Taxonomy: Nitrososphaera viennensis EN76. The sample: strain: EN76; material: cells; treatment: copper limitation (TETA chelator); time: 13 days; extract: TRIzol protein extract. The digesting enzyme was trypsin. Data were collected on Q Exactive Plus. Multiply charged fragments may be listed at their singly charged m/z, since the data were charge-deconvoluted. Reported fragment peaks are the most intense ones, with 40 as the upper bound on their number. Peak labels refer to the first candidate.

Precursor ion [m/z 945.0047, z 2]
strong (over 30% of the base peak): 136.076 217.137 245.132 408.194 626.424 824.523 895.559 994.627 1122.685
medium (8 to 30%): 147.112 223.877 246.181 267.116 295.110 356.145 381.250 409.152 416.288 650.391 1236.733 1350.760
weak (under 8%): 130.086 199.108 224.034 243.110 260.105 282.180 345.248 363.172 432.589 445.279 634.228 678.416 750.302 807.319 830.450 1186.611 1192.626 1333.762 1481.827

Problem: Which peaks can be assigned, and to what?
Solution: y9 (895.559) | y8 (824.523) | b2 (245.132) | b3 (408.194) | a2 (217.137) | y6 (626.424) | y10 (994.627) | y12 (1122.685) | imm(Y) (136.076) | internal PLAV (381.250) | y1 (147.112) | y14 (1350.760) | internal YM (295.110) | y2 (246.181) | y13 (1236.733) | internal YM-CO (267.116) | y4 (416.288) | internal YMN (409.152) | y1-NH3 (130.086) | y3 (345.248) | internal PLA (282.180) | b7-NH3 (807.319) | internal NGA (243.110) | internal PT (199.108)

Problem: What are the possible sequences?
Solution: MIYMNNGAVAPTPLAVVK (0.99)

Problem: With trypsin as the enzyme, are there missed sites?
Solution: None present.

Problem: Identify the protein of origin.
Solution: Putative cysteine desulfurase (csd, A0A060HNY5), residues 20 to 37.

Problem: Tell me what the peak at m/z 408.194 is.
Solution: The peak at m/z 408.194 is the ion b3, which here means the first 3 residues (MIY), charge 1+.